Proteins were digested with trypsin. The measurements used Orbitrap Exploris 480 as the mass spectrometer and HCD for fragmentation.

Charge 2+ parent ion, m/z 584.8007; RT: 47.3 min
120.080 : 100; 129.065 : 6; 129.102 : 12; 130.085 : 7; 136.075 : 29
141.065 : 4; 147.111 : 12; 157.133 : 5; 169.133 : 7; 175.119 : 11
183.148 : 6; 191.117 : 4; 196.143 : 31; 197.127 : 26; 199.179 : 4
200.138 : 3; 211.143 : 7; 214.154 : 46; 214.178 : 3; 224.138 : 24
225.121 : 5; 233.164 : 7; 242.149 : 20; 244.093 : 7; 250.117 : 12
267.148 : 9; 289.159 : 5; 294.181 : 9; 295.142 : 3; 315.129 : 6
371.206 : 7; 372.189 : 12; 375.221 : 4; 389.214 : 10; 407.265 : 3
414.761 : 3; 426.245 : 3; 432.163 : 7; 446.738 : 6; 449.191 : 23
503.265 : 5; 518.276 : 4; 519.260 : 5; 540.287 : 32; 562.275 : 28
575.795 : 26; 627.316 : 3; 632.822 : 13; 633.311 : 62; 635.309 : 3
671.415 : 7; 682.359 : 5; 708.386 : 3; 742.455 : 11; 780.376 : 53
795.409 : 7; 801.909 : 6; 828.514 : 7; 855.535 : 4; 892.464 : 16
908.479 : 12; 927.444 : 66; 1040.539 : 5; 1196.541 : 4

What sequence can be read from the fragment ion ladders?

Precursor at m/z 584.8007 and 2+, hence neutral mass 1167.587 Da.

y ladder, read from the C-terminal end, beginning with water plus a proton (19.018):
y1 175.119: +156.101 = R
y2 289.159: +114.040 = N
y3 449.191: +160.032 = C(+57.02)
y4 562.275: +113.084 = L/I
y5 633.311: +71.036 = A
y6 780.376: +147.065 = F
y7 927.444: +147.068 = F
y8 1040.539: +113.095 = L/I
Difference between MH+ and the last y ion: 128.06 = Q

b-ion series, N-terminus onward, starting at 1.007 (a proton):
b2 242.149: +241.142 = maybe L/I + Q; order not shown
b3 389.214: +147.065 = F

It matches QLFFAIC[Carbamidomethyl]NR, which is 1167.586 Da by calculation. The ladders do not distinguish L from I.

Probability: 0.99
Peak labels: 120.080 = immonium F, 175.119 = y(1), 214.154 = a(2), 224.138 = b(2)-H2O, 225.121 = b(2)-NH3, 242.149 = b(2), 267.148 = internal FF-CO, 289.159 = y(2), 295.142 = internal FF, 371.206 = b(3)-H2O, 372.189 = b(3)-NH3, 389.214 = b(3), 432.163 = y(3)-NH3, 449.191 = y(3), 518.276 = b(4)-H2O, 519.260 = b(4)-NH3, 562.275 = y(4), 575.795 = parent-H2O++, 633.311 = y(5), 780.376 = y(6), 927.444 = y(7), 1040.539 = y(8)